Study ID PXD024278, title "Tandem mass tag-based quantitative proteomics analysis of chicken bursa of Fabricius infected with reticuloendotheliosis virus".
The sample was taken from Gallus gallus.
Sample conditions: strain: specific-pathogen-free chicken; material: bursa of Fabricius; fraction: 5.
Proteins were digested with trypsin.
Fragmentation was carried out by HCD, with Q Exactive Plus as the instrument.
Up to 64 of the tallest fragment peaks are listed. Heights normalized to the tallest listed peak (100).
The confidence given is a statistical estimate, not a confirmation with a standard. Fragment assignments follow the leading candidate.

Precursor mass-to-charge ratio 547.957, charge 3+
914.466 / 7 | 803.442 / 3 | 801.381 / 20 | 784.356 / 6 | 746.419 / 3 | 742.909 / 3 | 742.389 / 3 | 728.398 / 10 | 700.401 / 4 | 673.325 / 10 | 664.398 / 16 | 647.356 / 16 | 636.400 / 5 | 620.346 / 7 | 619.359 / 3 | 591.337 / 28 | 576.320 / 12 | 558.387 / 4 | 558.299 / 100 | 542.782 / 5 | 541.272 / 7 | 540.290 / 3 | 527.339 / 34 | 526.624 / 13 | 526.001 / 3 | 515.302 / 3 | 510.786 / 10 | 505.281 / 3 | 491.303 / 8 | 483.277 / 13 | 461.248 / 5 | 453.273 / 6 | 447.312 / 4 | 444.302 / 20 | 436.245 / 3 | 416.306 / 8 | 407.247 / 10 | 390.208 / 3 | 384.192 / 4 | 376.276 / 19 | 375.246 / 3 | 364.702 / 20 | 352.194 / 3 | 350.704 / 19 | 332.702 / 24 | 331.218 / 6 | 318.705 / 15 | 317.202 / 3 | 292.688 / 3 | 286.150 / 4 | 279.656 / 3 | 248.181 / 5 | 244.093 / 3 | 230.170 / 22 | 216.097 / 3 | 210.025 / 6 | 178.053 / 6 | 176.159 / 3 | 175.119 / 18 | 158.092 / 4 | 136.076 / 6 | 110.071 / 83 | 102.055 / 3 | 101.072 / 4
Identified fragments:
- y1, 175.119
- y3, 390.208
- y4, 461.248
- y5, 558.299
- y5^2+, 279.656
- y6, 673.325
- y7, 801.381
- y8, 914.466
- b1, 331.218
- b2, 444.302
- b3, 591.337
- b4, 728.398
- b4^2+, 364.702
- b7^2+, 542.782
- y1-NH3, 158.092
- y2-NH3, 286.150
- y5-H2O, 540.290
- y5-NH3, 541.272
- y7-NH3, 784.356
- b3-CH4SO, 527.339
- b4-CH4SO, 664.398
- a2, 416.306
- a4, 700.401
- precursor-CH4SO^3+, 526.624
- int. SQ, 216.097
- int. QD, 244.093
- immonium Q, 101.072
- immonium H, 110.071
- cleaved tag, 230.170
Best match: (+229.16)-TIM(+15.99)HIQDPASQR [99%]
PTMs: a TMT 6/10/11-plex tag on the N-terminus and oxidation on M3 | Chemical formula: C66[13C]4H117N20[15N]O22S | Matched intensity: 66% | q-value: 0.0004 | Measured neutral mass: 1640.849 Da | Stretches of unproven order: S10-Q11
Another precursor seems to contribute: (+229.16)-STSAAVGAM(+15.99)EDK(+229.16) (3+, m/z 547.62): y1 376.276, y2 491.303, b3 505.281, b4 576.320, y3 620.346, b5 647.356, b6 746.419, b7 803.442